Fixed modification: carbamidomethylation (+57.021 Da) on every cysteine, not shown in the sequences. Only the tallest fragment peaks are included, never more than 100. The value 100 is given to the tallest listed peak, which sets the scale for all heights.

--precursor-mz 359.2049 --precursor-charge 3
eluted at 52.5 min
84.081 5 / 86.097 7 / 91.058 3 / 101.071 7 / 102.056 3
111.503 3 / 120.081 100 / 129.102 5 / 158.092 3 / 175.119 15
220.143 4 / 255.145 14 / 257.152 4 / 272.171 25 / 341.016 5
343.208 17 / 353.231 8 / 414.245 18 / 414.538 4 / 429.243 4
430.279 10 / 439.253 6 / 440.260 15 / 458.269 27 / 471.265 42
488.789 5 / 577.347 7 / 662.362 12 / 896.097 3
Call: RLTSFGAAPR - confident, 99%
PTMs: none | Molecular formula: C47H78N16O13 | Monoisotopic mass: 1074.5934 Da | Error: -0.5 ppm | Intensity explained: 82% | Bonds covered: 6 of 9 | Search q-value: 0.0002
Peak annotations: 120.081: immonium F, 471.265: y5, 458.269: b4, 272.171: y2, 414.245: y4, 343.208: y3, 175.119: y1, 440.260: b4-H2O, 255.145: y2-NH3, 662.362: b6, 430.279: a4, 353.231: b3-H2O, 86.097: immonium L/I, 158.092: y1-NH3

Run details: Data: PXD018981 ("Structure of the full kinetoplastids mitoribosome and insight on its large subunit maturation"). Species listed for the study: Leishmania tarentolae and Trypanosoma cruzi cruzi. Proteins were subjected to digestion with trypsin. The experiment used Q Exactive as its mass spectrometer.